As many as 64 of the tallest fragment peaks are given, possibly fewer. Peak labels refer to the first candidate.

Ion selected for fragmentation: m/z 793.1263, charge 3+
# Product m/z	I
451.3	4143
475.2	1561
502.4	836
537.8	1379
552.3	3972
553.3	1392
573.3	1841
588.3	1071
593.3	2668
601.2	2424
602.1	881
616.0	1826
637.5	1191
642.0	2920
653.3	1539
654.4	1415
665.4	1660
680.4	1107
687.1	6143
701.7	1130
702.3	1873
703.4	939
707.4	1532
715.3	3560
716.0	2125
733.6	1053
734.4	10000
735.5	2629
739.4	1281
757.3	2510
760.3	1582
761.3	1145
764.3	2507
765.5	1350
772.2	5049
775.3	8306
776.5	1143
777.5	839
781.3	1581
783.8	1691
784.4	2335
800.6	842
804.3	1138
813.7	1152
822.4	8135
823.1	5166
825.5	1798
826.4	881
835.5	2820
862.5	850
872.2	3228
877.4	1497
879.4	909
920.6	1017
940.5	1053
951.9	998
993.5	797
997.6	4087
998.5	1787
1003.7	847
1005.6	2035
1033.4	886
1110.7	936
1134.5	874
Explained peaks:
m/z 451.3: y1
m/z 734.4: y4
m/z 835.5: y5
m/z 1005.6: y7
m/z 1003.7: b7
m/z 573.3: b9(2+)
m/z 687.1: b11(2+)
m/z 715.3: b12(2+)
m/z 772.2: b13(2+)
m/z 822.4: b14(2+)
m/z 637.5: y3 or b10(2+)
m/z 735.5: y4 13C
Possible identities:
#1 (tmtpro)-ELNVTAAAAQVGLTPGEK(tmtpro) (99%)
Modifications: a TMTpro tag on the N-terminus and a TMTpro tag on K18
Calculated monoisotopic mass: 2376.3510 Da
Precursor mass error: +2.6 ppm
Explained intensity: 35%
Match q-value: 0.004
Protein match: GPRIN family member 3 (Gprin3, A0ABK0LZG4)
Organism: Rattus norvegicus
Precursor neutral mass: 2376.357 Da
Order not fixed by the main ion series: E1-A7, Q10-V11, P15-E17

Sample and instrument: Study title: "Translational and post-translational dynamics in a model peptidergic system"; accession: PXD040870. The origin of the sample is Rattus norvegicus. Recorded for this sample: strain: Sprague Dawley; material: supraoptic nucleus (neuronal cell bodies); group: treatments mixed within TMT plex: control and 48 h water deprivation; fraction: 13. Protein cleavage by trypsin. Instrument: Orbitrap Fusion Lumos (fragmentation by CID). Fragment m/z values are accurate only to about 0.5.